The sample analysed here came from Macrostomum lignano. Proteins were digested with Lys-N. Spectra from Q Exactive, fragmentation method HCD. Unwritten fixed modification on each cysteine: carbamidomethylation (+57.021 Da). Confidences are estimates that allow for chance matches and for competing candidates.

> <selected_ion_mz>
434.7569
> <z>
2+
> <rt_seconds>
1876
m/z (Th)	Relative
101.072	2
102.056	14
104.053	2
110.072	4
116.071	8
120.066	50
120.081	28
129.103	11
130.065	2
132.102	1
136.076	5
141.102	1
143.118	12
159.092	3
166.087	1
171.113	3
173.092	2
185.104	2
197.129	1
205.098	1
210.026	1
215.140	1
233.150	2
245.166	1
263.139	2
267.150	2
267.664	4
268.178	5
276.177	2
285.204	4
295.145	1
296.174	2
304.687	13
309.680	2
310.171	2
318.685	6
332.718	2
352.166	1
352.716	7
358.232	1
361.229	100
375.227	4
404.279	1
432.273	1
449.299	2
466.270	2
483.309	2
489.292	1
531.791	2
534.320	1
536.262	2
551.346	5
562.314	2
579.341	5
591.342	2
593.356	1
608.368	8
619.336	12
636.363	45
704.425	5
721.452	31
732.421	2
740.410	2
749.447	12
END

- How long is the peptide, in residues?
  Residue count: 7.

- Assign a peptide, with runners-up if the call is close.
  KRFFGIT
Conf.: 0.99
Not ruled out: nothing close

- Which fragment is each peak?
  y1 120.066, b5 636.363, a6 721.452, imm(F) 120.081, y1-H2O 102.056, b5-NH3 619.336, b6 749.447, GI-CO internal 143.118, a5 608.368, b5²⁺ 318.685, a4 551.346, b2-NH3 268.178, b4 579.341, b6²⁺ 375.227, b2 285.204, GI internal 171.113, y2 233.150, b6-NH3 732.421, b4-NH3 562.314, FF-CO internal 267.150, b5-NH3²⁺ 310.171, y6 740.410, b5-H2O²⁺ 309.680, FF internal 295.145, FG internal 205.098, FFG internal 352.166, b3 432.273, a3 404.279, y2-H2O 215.140

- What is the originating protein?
  WSC domain-containing protein (BOX15_Mlig024181g1, A0A267DDF4), residues 15 to 21 (other genes whose proteins hold it: 1).

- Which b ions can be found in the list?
  b2, b3, b4, b5 and b6.

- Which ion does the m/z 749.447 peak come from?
  m/z 749.447 is identified as b6, representing the first 6 residues (KRFFGI), charge 1+.